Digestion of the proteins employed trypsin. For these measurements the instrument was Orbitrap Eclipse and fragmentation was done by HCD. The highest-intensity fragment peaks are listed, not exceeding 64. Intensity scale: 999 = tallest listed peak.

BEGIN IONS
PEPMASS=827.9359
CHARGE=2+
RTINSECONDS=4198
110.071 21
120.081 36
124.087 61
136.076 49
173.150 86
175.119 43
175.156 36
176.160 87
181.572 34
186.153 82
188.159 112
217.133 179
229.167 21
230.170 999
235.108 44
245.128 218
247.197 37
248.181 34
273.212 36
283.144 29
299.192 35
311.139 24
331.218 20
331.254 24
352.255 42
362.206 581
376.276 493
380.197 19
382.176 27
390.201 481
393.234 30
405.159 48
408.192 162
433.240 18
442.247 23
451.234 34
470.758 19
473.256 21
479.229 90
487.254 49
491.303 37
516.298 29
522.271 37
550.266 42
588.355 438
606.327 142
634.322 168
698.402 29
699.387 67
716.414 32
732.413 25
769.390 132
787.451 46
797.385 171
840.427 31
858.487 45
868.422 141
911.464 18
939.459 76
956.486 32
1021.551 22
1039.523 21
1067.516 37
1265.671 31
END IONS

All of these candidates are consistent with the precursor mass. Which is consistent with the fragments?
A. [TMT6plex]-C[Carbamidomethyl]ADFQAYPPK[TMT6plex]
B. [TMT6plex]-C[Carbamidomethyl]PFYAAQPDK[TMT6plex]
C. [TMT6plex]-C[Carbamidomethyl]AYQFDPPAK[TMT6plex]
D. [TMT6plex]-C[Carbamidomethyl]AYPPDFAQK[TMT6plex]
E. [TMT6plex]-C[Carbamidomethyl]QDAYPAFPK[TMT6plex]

B: [TMT6plex]-C[Carbamidomethyl]PFYAAQPDK[TMT6plex]. Matched b and y ions per candidate: 3 for A, 15 for B, 4 for C, 4 for D and 3 for E.

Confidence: confident, 99%
Labelled peaks: 120.081 (Imm-F) | 136.076 (Imm-Y) | 217.133 (internal-PF-28) | 230.170 (cleaved tag) | 235.108 (internal-YA) | 245.128 (internal-PF) | 283.144 (internal-FY-28) | 311.139 (internal-FY) | 362.206 (a(1)) | 376.276 (y(1)) | 382.176 (internal-FYA) | 390.201 (b(1)) | 408.192 (internal-PFY) | 479.229 (internal-PFYA) | 487.254 (b(2)) | 491.303 (y(2)) | 550.266 (internal-PFYAA) | 588.355 (y(3)) | 606.327 (a(3)) | 634.322 (b(3)) | 698.402 (y(4)-18) | 699.387 (y(4)-17) | 716.414 (y(4)) | 769.390 (a(4)) | 787.451 (y(5)) | 797.385 (b(4)) | 840.427 (a(5)) | 858.487 (y(6)) | 868.422 (b(5)) | 911.464 (a(6)) | 939.459 (b(6)) | 1021.551 (y(7)) | 1039.523 (a(7)) | 1067.516 (b(7)) | 1265.671 (y(9))